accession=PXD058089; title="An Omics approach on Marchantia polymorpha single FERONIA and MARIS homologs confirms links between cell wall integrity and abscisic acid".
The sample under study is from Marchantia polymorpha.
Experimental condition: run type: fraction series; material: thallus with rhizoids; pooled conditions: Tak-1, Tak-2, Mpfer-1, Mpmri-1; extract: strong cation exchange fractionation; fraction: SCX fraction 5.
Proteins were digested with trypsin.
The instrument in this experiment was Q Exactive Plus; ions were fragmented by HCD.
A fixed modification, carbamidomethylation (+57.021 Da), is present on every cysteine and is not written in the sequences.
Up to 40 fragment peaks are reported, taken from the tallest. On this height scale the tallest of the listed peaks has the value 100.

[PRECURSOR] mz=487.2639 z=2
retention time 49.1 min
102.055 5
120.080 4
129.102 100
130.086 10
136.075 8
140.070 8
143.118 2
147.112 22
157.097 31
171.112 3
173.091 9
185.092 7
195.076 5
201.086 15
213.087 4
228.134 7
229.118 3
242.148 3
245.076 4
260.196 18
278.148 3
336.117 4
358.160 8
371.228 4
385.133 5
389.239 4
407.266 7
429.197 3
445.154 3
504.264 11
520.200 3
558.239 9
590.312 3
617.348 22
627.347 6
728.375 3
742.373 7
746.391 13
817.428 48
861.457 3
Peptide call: GVAEIDEIK (prob. 0.99)
Chemical formula: C42H72N10O16 | Theoretical neutral mass: 972.5128 Da | Precursor mass error: +0.5 ppm | Explained intensity: 79% | Bonds covered: 7 of 8 | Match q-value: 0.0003 | Precursor neutral mass: 972.513 Da
Assigned peaks:
102.055 immonium E
129.102 a2
130.086 y1-NH3
143.118 int VA-CO
147.112 y1
157.097 b2
171.112 int VA
173.091 int AE-CO
201.086 int AE
228.134 b3
229.118 int ID
245.076 int DE
260.196 y2
358.160 int EID
371.228 y3-H2O
389.239 y3
429.197 int AEID
504.264 y4
617.348 y5
728.375 y6-H2O
746.391 y6
817.428 y7